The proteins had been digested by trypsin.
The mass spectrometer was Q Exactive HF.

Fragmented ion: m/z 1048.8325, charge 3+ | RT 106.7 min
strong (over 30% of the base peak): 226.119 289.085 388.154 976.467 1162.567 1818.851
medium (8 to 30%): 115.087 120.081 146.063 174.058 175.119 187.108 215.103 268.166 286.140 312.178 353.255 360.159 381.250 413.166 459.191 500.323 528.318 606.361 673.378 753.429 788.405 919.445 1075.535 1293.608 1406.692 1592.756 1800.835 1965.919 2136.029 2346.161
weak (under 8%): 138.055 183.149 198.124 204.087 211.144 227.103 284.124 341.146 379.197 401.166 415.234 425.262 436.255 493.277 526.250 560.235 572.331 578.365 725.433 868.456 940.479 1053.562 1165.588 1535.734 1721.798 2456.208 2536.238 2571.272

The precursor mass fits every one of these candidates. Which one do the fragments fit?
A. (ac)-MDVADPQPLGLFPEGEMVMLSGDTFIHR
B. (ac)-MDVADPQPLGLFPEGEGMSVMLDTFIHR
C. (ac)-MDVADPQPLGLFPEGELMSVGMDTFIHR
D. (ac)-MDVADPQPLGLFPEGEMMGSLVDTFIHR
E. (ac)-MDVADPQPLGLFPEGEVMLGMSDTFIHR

(ac)-MDVADPQPLGLFPEGELMSVGMDTFIHR, choice C.

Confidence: 0.99
Labelled peaks: 175.119 y(1) +R; 312.178 y(2) +H; 425.262 y(3) +I; 572.331 y(4) +F; 673.378 y(5) +T; 788.405 y(6) +D; 919.445 y(7) +M; 976.467 y(8) +G; 1075.535 y(9) +V; 1162.567 y(10) +S; 1293.608 y(11) +M; 1406.692 y(12) +L; 1535.734 y(13) +E; 1592.756 y(14) +G; 1721.798 y(15) +E; 1818.851 y(16) +P; 1965.919 y(17) +F; 2136.029 y(19) +GL; 2346.161 y(21) +PL; 2571.272 y(23) +PQ; 174.058 b(1) +(ac)-M; 289.085 b(2) +D; 388.154 b(3) +V; 459.191 b(4) +A; 1800.835 y(16)-H2O; 2456.208 y(22)-H2O; 146.063 a(1); 360.159 a(3); 183.149 internal PL-CO; 187.108 internal SV; 198.124 internal PQ-CO; 211.144 internal PL; 215.103 internal DV; 226.119 internal PQ; 227.103 internal PE; 268.166 internal PLG; 284.124 internal ADP; 286.140 internal DVA; 341.146 internal DPQ; 381.250 internal PLGL; 401.166 internal DVAD; 413.166 internal PEGE; 415.234 internal GLFP; 436.255 internal PQPL; 493.277 internal PQPLG; 526.250 internal PEGEL; 528.318 internal PLGLF; 606.361 internal PQPLGL; 120.081 imm F